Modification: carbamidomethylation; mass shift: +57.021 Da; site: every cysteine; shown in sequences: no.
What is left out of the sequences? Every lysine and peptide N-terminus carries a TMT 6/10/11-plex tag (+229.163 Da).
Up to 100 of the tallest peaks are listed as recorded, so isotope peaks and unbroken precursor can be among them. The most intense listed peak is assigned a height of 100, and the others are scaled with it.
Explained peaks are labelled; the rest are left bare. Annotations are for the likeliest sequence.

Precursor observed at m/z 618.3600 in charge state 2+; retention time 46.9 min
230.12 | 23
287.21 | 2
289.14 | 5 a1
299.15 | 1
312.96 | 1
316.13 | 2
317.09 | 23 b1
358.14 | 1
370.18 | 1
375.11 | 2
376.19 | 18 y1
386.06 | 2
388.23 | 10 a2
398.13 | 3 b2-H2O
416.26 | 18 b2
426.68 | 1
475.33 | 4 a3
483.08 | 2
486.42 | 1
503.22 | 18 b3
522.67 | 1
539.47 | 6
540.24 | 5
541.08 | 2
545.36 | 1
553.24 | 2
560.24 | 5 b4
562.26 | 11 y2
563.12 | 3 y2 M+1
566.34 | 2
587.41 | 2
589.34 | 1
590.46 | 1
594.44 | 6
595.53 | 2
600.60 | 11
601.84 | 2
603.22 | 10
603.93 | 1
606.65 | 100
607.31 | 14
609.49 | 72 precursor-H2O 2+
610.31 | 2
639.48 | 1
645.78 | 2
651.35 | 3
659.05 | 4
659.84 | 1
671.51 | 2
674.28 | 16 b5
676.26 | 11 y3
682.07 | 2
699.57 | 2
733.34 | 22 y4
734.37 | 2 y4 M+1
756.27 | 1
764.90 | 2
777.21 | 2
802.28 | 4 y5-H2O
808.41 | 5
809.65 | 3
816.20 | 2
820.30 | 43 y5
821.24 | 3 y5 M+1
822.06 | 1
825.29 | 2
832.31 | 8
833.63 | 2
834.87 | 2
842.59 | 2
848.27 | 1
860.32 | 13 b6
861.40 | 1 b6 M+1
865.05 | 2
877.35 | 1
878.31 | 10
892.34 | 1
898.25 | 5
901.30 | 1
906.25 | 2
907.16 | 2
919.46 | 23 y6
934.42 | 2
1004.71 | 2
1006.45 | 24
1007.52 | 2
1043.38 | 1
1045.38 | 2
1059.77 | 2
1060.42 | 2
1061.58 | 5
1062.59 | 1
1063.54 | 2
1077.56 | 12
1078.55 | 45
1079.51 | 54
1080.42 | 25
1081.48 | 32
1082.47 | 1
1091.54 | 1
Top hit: SVSGNWK
Certainty: 0.99
Elemental formula: C50[13C]8H92N12[15N]2O15; Theoretical neutral mass: 1234.7076 Da; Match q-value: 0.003; Species: Homo sapiens; Order not fixed by the main ion series: none

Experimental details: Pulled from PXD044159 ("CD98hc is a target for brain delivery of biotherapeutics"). Species sampled: Homo sapiens. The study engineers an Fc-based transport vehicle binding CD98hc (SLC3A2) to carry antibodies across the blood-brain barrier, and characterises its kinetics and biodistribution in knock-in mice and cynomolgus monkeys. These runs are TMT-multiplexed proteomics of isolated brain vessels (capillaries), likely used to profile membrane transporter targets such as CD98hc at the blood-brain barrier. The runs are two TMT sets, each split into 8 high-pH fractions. Digestion enzyme: trypsin. Run on Orbitrap Fusion, fragmented with CID. Fragments were measured at unit resolution, so match them within 0.5 m/z.